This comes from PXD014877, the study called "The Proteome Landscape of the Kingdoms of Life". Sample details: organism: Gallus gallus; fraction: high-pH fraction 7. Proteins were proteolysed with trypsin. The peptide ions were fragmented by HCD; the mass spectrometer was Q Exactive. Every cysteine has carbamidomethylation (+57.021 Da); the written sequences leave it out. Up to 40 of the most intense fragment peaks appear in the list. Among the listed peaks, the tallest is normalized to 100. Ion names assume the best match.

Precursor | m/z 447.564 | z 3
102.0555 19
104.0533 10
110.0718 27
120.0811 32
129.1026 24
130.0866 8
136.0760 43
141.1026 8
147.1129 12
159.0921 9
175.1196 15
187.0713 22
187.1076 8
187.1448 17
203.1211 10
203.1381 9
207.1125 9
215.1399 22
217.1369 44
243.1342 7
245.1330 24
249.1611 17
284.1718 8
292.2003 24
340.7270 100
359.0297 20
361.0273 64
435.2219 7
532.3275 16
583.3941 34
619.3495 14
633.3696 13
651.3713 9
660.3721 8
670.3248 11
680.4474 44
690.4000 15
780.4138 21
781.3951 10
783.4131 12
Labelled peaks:
mz,ion
147.11,y1
284.17,y2
670.32,y5
783.41,y6
129.10,y1-H2O
130.09,y1-NH3
102.06,immonium E
104.05,immonium M
110.07,immonium H
159.09,immonium W
Interpretation: NNVMVIEAWHK (90%)
Modifications: none; Backbone bonds with an ion: 4 of 10; Protein match: C2 domain containing 3 centriole elongation regulator (C2CD3, A0A8V0XG06); Location: 839-849; Organism: Gallus gallus; Measured neutral mass: 1339.670 Da; Order not fixed by the main ion series: N1-V5, E7-W9